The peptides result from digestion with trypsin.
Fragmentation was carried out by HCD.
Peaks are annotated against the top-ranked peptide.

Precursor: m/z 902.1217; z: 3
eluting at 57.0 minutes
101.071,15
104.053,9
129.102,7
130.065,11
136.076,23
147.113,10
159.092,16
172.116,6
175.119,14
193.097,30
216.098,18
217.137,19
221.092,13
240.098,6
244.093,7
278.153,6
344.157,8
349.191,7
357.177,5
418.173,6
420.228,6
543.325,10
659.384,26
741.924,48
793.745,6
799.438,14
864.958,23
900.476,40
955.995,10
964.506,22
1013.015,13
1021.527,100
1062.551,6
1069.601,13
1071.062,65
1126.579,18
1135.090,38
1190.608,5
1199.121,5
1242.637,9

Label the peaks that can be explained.
101.071 imm. Q | 104.053 imm. M | 136.076 imm. Y | 175.119 y1 | 193.097 a2 | 216.098 int. SQ | 221.092 b2 | 344.157 int. SQQ | 418.173 b4-H2O | 659.384 y6 | 741.924 y14²⁺ | 799.438 y15²⁺ | 864.958 y16²⁺ | 900.476 y17²⁺ | 955.995 y18-NH3²⁺ | 964.506 y18²⁺ | 1013.015 y19-NH3²⁺ | 1021.527 y19²⁺ | 1062.551 y20-NH3²⁺ | 1069.601 y10 | 1071.062 y20²⁺ | 1126.579 y21-NH3²⁺ | 1135.090 y21²⁺ | 1190.608 y22-NH3²⁺ | 1199.121 y22²⁺ | 1242.637 y23²⁺

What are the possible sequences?
GYSQQVNQAMDSGLRPVVDSVNAIR
Match probability: 99%

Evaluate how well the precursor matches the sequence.
The computed m/z is 902.1206; the error is therefore +1.3 ppm.

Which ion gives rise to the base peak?
Ion: y19²⁺. m/z: 1021.527. Corresponds to the last 19 residues (NQAMDSGLRPVVDSVNAIR), charge 2+.

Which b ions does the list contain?
b2.